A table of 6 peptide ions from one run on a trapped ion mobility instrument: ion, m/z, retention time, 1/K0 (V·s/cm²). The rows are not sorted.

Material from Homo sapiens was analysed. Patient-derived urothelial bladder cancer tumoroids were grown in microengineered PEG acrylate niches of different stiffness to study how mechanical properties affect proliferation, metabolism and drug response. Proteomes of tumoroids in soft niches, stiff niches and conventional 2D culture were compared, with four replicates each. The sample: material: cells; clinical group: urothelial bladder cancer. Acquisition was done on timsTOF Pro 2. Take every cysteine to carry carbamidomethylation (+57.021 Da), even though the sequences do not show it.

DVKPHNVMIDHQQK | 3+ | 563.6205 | 8.6 min | 0.827
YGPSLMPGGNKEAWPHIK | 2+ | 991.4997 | 26.3 min | 1.103
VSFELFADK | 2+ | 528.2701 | 33.8 min | 0.830
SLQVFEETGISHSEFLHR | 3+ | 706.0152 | 30.3 min | 0.926
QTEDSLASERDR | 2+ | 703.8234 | 7.6 min | 0.942
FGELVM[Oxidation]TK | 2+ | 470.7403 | 17.7 min | 0.777